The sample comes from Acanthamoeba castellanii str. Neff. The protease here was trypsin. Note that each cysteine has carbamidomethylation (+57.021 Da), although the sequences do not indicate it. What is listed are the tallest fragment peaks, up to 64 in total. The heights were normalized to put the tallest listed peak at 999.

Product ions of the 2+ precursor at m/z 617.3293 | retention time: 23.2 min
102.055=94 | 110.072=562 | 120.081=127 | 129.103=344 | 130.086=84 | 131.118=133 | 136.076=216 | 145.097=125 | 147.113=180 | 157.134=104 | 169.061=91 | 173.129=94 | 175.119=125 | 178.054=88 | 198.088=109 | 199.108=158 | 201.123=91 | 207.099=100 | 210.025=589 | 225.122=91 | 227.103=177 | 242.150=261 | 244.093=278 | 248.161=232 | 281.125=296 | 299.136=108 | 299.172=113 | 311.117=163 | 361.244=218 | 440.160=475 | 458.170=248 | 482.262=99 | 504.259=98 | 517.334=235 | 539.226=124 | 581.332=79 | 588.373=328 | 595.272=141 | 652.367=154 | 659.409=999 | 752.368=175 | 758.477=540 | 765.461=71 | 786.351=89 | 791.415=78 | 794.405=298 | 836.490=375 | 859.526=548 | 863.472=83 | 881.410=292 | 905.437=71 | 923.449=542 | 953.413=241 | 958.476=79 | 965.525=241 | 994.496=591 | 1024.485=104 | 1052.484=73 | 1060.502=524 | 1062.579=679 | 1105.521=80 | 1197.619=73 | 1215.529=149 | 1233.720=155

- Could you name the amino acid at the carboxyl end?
  Lysine, symbol K.

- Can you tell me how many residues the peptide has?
  Number of residues: 13.

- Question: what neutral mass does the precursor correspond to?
  1232.644 Da, found by subtracting 1.00728 from the m/z and multiplying the difference by 2.

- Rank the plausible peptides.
  * EGGMTVAAGVITK (confident, 99%)

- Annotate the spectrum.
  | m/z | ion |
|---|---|
| 102.06 | a_1 |
| 129.10 | y_1-H2O |
| 130.09 | y_1-NH3 |
| 147.11 | y_1 |
| 169.06 | b_2-H2O |
| 242.15 | int. VAA |
| 244.09 | b_3 |
| 248.16 | y_2 |
| 299.17 | int. VAAG |
| 361.24 | y_3 |
| 458.17 | b_5-H2O |
| 517.33 | y_5 |
| 588.37 | y_6 |
| 659.41 | y_7 |
| 758.48 | y_8 |
| 859.53 | y_9 |

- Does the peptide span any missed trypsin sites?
  There are none.